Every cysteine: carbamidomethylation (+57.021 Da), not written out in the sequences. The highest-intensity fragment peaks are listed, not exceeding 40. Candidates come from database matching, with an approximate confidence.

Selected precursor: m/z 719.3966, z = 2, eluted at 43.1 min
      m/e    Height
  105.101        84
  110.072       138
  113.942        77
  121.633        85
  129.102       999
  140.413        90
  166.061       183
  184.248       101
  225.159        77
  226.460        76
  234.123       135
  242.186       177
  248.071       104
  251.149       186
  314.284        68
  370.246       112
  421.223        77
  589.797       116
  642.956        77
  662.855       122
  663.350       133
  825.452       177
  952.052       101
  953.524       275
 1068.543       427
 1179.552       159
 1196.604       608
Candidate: LKQDGAYVQFLR
Assignment confidence: high
Modified residues: none; Elemental formula: C66H104N18O18; Bonds covered: 5 of 11; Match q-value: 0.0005; Protein match: Uncharacterized protein (ASPBRDRAFT_186543, A0A1L9U6M8); Residues: 190-201; Protein's organism: Aspergillus brasiliensis; Order taken from the database: G5-A6, Y7-R12
Fragment assignments: y6 = 825.452, y8 +GA = 953.524, y9 +D = 1068.543, y10 +Q = 1196.604, y11²⁺ +K = 662.855, b2 +LK = 242.186, b3 +Q = 370.246, y10-H2O²⁺ = 589.797, b2-NH3 = 225.159

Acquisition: This sample is of Aspergillus brasiliensis CBS 101740 origin. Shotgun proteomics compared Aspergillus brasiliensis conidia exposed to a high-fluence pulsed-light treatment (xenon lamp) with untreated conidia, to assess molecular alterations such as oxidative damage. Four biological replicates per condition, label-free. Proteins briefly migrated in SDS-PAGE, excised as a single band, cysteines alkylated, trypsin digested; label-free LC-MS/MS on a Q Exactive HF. Sample details: strain: CBS 101740; material: conidia; treatment: pulsed light; dose: 1.24 J/cm2. Proteolytic enzyme: trypsin. Spectra were acquired on Q Exactive HF.